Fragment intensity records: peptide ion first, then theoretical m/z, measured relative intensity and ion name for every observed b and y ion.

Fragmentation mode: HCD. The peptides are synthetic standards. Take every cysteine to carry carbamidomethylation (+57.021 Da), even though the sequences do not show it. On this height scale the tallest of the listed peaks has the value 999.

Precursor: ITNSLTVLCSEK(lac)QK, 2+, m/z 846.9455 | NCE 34
147.113 380 [y_1]
215.139 638 [b_2]
275.171 247 [y_2]
329.182 566 [b_3]
416.214 537 [b_4]
475.287 999 [y_3]
482.742 83 [y_7++]
529.298 92 [b_5]
604.330 299 [y_4]
630.346 106 [b_6]
682.858 66 [y_11++]
691.362 903 [y_5]

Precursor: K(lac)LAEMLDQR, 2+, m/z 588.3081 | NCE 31
175.119 147 [y_1]
266.148 2 [y_4++]
303.178 563 [y_2]
314.207 260 [b_2]
323.167 2 [b_5++]
385.245 222 [b_3]
418.204 67 [y_3]
488.250 20 [y_8++]
514.287 54 [b_4]
531.289 91 [y_4]
645.328 19 [b_5]
662.329 226 [y_5]
758.412 7 [b_6]
791.372 219 [y_6]
862.409 999 [y_7]
873.439 4 [b_7]
975.493 201 [y_8]

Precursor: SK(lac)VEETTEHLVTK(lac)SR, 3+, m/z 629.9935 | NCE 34
175.119 999 [y_1]
262.151 97 [y_2]
288.155 543 [b_2]
387.224 147 [b_3]
456.767 254 [y_7++]
563.315 396 [y_4]
622.336 115 [y_10++]
662.383 447 [y_5]
686.857 125 [y_11++]
751.378 247 [y_12++]
775.467 275 [y_6]
800.912 329 [y_13++]
912.526 434 [y_7]
1041.569 176 [y_8]

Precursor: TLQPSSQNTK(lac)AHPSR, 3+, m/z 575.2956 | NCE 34
175.119 171 [y_1]
215.139 323 [b_2]
248.635 35 [y_4++]
262.151 48 [y_2]
343.198 104 [b_3]
359.204 918 [y_3]
434.735 90 [y_7++]
491.757 121 [y_8++]
496.263 366 [y_4]
555.786 50 [y_9++]
567.300 281 [y_5]
599.302 226 [y_10++]
642.818 252 [y_11++]
683.341 80 [b_12++]
691.345 999 [y_12++]
767.416 142 [y_6]
868.464 136 [y_7]
982.506 273 [y_8]
1110.565 104 [y_9]
1197.597 141 [y_10]
1284.629 140 [y_11]

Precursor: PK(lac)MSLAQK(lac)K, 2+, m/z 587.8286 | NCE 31
147.113 913 [y_1]
298.176 999 [b_2]
347.229 310 [y_2]
414.718 91 [b_7++]
429.217 414 [b_3]
475.287 164 [y_3]
516.249 297 [b_4]
539.302 42 [y_8++]
546.325 465 [y_4]
629.333 155 [b_5]
700.370 474 [b_6]
746.441 696 [y_6]
828.428 242 [b_7]
877.481 515 [y_7]
1077.597 380 [y_8]

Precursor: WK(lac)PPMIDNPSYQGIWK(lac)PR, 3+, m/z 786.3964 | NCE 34
175.119 249 [y_1]
272.172 598 [y_2]
329.687 30 [y_4++]
387.203 425 [b_2]
472.288 383 [y_3]
652.343 58 [y_10++]
658.367 963 [y_4]
712.349 217 [b_5]
765.358 40 [b_12++]
771.451 215 [y_5]
825.433 141 [b_6]
828.473 999 [y_6]
940.460 54 [b_7]
956.531 544 [y_7]
985.993 157 [y_16++]
1054.503 188 [b_8]
1119.595 466 [y_8]
1206.627 201 [y_9]
1303.679 400 [y_10]